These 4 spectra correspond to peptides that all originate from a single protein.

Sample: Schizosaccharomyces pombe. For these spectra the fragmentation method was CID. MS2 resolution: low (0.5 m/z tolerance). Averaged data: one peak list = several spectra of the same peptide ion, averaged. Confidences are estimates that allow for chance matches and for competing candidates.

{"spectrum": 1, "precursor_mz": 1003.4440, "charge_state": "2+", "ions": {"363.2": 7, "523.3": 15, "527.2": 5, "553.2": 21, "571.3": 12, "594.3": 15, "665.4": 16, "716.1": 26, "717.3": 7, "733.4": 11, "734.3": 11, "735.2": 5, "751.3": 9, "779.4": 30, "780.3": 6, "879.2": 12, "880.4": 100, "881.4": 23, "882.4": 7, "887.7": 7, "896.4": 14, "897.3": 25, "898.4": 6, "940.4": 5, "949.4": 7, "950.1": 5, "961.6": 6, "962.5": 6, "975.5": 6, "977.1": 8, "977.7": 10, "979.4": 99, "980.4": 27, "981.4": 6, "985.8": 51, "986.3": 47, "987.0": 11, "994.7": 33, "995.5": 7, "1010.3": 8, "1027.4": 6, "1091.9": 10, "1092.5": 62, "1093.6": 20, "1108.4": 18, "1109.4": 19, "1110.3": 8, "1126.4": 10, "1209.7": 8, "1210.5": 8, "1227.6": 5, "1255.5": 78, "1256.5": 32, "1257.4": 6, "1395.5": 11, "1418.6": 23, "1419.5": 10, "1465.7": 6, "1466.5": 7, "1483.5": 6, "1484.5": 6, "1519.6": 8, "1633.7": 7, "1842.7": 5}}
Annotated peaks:
m/z 363.2: y3
m/z 523.3: y4
m/z 594.3: y5
m/z 665.4: y6
m/z 779.4: y7
m/z 880.4: y8
m/z 979.4: y9
m/z 1092.5: y10
m/z 1255.5: y11
m/z 1418.6: y12
m/z 1519.6: y13
m/z 1633.7: y14
m/z 751.3: b6
m/z 1027.4: b8
m/z 1126.4: b9
m/z 1227.6: b10
m/z 1483.5: b13
m/z 961.6: y9-H2O
m/z 962.5: y9-NH3
m/z 571.3: b5-NH3
m/z 733.4: b6-H2O
m/z 896.4: b7-H2O
m/z 897.3: b7-NH3
m/z 1010.3: b8-NH3
m/z 1108.4: b9-H2O
m/z 1109.4: b9-NH3
m/z 1209.7: b10-H2O
m/z 1210.5: b10-NH3
m/z 1395.5: b12-NH3
m/z 1465.7: b13-H2O
m/z 1466.5: b13-NH3
m/z 1842.7: b16-NH3
m/z 994.7: precursor-H2O++
m/z 780.3: y7 isotope
m/z 881.4: y8 isotope
m/z 898.4: b7-NH3 isotope
m/z 980.4: y9 isotope
m/z 1093.6: y10 isotope
m/z 1110.3: b9-NH3 isotope
m/z 1256.5: y11 isotope
m/z 1419.5: y12 isotope
m/z 1484.5: b13 isotope
Best candidate: QDENTYYIVTNAAC[Carbamidomethyl]SEK (confidence 99%)

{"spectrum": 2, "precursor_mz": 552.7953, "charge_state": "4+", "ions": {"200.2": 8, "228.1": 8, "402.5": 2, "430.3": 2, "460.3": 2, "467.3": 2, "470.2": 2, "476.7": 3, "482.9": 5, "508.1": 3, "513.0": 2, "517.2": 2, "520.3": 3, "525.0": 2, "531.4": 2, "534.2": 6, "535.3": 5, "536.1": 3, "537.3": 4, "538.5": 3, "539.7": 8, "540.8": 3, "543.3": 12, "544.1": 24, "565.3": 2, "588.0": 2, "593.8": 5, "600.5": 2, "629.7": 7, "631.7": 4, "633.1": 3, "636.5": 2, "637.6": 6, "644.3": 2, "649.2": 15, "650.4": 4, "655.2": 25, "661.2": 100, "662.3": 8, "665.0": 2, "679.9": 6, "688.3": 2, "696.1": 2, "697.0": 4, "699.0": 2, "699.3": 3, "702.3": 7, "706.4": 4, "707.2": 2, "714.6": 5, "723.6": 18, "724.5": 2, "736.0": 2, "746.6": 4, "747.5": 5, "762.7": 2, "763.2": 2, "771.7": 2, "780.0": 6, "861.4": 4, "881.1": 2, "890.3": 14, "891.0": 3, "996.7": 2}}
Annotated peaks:
m/z 565.3: y5
m/z 544.1: y10++
m/z 679.9: y13++
m/z 780.0: y15++
m/z 890.3: y17++
m/z 661.2: y19+++
m/z 228.1: b2
m/z 430.3: b4
m/z 649.2: y6-NH3
m/z 655.2: y19-H2O+++
m/z 200.2: a2
m/z 723.6: y14++ or y7
Best candidate: NIAMGYISTGLHQVGTPAHIK (confidence 99%)

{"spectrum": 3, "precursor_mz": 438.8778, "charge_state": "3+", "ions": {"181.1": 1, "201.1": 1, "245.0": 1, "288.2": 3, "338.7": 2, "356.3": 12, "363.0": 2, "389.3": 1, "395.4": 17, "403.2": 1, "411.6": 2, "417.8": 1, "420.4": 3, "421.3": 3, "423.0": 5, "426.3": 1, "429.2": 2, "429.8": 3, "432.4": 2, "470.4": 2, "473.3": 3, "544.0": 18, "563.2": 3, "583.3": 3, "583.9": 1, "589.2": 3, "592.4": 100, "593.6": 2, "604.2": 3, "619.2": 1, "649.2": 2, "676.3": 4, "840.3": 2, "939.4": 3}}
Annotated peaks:
m/z 473.3: y3
m/z 356.3: y5++
m/z 840.3: y6
m/z 939.4: y7
m/z 544.0: y8++
m/z 592.4: y9++
m/z 395.4: y9+++
m/z 604.2: b5
m/z 583.3: y9-H2O++
Best candidate: MPFVETHYYK (confidence 99%)

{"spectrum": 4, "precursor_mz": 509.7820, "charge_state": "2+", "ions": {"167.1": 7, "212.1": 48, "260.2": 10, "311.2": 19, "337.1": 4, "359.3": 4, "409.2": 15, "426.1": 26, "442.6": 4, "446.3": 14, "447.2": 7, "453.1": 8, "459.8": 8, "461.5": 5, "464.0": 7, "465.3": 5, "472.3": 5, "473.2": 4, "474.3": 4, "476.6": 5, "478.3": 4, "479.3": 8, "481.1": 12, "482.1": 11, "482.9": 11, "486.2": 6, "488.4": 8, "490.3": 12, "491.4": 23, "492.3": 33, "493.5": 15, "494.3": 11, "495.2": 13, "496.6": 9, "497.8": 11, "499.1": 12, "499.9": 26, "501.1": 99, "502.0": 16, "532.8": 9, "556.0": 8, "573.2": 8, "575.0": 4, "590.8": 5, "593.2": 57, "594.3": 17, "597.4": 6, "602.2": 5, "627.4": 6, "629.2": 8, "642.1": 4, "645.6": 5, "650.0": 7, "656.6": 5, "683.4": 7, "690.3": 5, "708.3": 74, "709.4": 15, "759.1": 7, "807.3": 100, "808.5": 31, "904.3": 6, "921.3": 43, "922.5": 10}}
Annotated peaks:
m/z 260.2: y2
m/z 359.3: y3
m/z 446.3: y4
m/z 593.2: y5
m/z 708.3: y6
m/z 807.3: y7
m/z 921.3: y8
m/z 212.1: b2
m/z 311.2: b3
m/z 426.1: b4
m/z 573.2: b5
m/z 759.1: b7
m/z 690.3: y6-H2O
m/z 904.3: y8-NH3
m/z 409.2: b4-NH3
m/z 642.1: b6-H2O
m/z 501.1: precursor-H2O++
m/z 594.3: y5 isotope
m/z 709.4: y6 isotope
Best candidate: PNVDFSVLK (confidence 99%)

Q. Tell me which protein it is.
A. Probable aminomethyltransferase, mitochondrial (gcv1, O14110).

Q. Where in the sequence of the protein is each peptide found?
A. QDENTYYIVTNAACSEK (125-141), PNVDFSVLK (183-191), NIAMGYISTGLHQVGTPAHIK (345-365), MPFVETHYYK (378-387).

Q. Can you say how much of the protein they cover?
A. 57 of 387 residues; coverage 15%.